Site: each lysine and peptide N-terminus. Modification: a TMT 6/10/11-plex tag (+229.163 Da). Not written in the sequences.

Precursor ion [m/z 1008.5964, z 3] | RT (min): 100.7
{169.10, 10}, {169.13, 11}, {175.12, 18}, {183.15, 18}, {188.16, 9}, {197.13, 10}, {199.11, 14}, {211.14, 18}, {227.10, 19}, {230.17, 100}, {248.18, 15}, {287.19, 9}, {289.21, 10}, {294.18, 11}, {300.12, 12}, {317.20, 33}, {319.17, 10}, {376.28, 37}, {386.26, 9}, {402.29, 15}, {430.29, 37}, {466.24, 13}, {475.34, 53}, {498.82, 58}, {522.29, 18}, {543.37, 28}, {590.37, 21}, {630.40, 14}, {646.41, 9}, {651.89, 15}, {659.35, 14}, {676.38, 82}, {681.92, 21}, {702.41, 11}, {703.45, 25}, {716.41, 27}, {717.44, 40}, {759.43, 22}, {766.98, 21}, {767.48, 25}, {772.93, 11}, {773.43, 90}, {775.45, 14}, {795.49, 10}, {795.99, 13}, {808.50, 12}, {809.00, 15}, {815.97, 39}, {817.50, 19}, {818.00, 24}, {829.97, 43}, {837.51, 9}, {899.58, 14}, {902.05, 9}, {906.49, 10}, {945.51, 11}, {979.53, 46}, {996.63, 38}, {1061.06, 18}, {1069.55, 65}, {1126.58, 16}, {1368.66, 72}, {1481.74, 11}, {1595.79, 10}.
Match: GVAGALRPLVQAAVTPAPEPPVLDVK
P(correct): 0.99
PTMs: only the fixed ones
Calculated monoisotopic mass: 3022.7949 Da
Explained intensity: 38%
Bonds covered: 13 of 25
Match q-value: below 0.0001
Protein: Cytochrome b-c1 complex subunit Rieske, mitochondrial (UQCRFS1, F6QGE9)
Protein positions: 21-46
Organism: Equus caballus
Precursor neutral mass: 3022.767 Da
Peak annotations: 230.17 = tag ion | 287.19 = b1 | 294.18 = int PPV | 376.28 = y1 | 386.26 = b2 | 475.34 = y2 | 498.82 = y7++ | 522.29 = int PPVLD | 590.37 = y3 | 646.41 = b11++ | 681.92 = b12++ | 703.45 = y4 | 717.44 = b13++ | 766.98 = b14++ | 767.48 = b14++ isotope | 808.50 = b15-H2O++ | 809.00 = b15-H2O++ isotope | 817.50 = b15++ | 818.00 = b15++ isotope | 837.51 = b7-NH3 | 899.58 = y6 | 996.63 = y7
Likely interfering peptide: SLLSGEEKENLPSDYMVPIFSGR, charge 3, m/z 1009.53; its peaks: 175.12 = y1 | 319.17 = y3 | 430.29 = b2 | 466.24 = y4 | 543.37 = b3 | 630.40 = b4 | 676.38 = y6 | 775.45 = y7 | 906.49 = y8 | 945.51 = b7 | 1069.55 = y9 | 1368.66 = y12 | 1481.74 = y13 | 1595.79 = y14

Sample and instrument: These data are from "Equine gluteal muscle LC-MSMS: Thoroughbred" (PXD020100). Material from Equus caballus was analysed. The digestion used trypsin. The mass spectrometer used for acquisition was Q Exactive HF.